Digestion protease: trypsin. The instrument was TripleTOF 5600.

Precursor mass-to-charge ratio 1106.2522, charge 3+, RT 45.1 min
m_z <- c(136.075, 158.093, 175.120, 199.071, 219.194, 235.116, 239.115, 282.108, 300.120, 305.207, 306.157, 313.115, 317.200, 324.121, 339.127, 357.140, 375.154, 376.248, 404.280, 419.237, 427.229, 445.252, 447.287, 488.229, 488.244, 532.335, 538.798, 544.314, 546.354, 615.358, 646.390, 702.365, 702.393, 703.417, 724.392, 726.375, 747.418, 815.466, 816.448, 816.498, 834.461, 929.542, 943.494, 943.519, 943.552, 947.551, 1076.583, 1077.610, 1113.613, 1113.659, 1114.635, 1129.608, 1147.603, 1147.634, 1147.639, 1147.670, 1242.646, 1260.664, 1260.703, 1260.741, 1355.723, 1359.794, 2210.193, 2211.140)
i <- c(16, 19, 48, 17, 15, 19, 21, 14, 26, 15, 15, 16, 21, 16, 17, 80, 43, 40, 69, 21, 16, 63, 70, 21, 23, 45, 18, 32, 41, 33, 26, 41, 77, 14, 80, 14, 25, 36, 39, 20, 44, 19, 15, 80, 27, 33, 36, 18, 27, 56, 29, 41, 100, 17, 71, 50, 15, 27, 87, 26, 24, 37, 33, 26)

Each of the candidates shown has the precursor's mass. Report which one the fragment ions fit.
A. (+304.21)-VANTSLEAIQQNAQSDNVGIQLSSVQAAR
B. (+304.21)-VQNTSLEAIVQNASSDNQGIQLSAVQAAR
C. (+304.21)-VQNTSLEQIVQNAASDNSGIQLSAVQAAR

Answer: B ((+304.21)-VQNTSLEAIVQNASSDNQGIQLSAVQAAR). Count the b and y ions that match: 4 for A, 19 for B and 15 for C.

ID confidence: 0.99
Fragment ions: 158.09 y1-NH3 | 175.12 y1 | 404.28 b1 | 427.23 QGIQ internal | 445.25 y4 | 532.34 b2 | 544.31 y5 | 615.36 y6 | 646.39 b3 | 702.39 y7 | 747.42 b4 | 815.47 y8 | 816.45 b5-H2O | 834.46 b5 | 929.54 b6-H2O | 943.52 y9 | 947.55 b6 | 1076.58 b7 | 1113.66 y11 | 1129.61 b8-H2O | 1147.63 b8 | 1260.70 b9 | 1355.72 y13 | 1359.79 b10